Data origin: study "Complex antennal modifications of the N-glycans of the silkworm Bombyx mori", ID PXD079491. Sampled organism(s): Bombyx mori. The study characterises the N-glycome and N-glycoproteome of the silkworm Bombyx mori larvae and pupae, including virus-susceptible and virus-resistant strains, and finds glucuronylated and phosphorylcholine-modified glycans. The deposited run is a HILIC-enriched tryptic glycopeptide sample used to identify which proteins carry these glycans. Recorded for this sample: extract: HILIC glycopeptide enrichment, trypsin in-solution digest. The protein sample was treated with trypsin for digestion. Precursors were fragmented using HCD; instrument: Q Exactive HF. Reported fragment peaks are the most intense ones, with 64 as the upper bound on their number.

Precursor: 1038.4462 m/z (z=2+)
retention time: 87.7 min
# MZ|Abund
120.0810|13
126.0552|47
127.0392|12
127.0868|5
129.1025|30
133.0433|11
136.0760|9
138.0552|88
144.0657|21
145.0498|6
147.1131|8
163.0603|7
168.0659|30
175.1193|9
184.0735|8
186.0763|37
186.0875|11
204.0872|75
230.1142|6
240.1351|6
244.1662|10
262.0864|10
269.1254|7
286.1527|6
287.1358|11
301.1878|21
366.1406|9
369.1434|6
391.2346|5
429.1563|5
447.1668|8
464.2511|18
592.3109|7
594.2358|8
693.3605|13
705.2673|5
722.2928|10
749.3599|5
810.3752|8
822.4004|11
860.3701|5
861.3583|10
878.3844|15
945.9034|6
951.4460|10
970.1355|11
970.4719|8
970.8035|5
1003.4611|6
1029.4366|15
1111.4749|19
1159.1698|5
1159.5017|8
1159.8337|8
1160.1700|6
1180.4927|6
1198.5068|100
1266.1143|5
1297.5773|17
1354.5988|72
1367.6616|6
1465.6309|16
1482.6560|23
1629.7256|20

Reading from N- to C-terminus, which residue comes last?
Lysine (K).

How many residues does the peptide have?
Length: 18 residues.

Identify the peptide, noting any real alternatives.
ANTC(cam)FQGVSC(cam)EETQYGPK
Confidence: confident
Next best: none in contention

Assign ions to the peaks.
{"imm(F)": 120.0810, "y1-H2O": 129.1025, "imm(C(cam))": 133.0433, "imm(Y)": 136.0760, "y1": 147.1131, "b2": 186.0875, "int. TQ": 230.1142, "y2": 244.1662, "int. TC(cam)": 262.0864, "b3-H2O": 269.1254, "b3": 287.1358, "y3": 301.1878, "b4-H2O": 429.1563, "b4": 447.1668, "y4": 464.2511, "y5": 592.3109, "b5": 594.2358, "y6": 693.3605, "b6-NH3": 705.2673, "b6": 722.2928, "y7": 822.4004, "b8-H2O": 860.3701, "b8-NH3": 861.3583, "b8": 878.3844, "y16++": 945.9034, "y8": 951.4460, "parent-H2O++": 1029.4366, "y9": 1111.4749, "y10-H2O": 1180.4927, "y10": 1198.5068, "y11": 1297.5773, "y12": 1354.5988, "y13-NH3": 1465.6309, "y13": 1482.6560, "y14": 1629.7256}

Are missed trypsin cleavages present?
None were missed.

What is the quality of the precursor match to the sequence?
Computed m/z 1038.4435, giving +2.6 ppm error.

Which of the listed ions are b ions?
b2, b3, b4, b5, b6 and b8.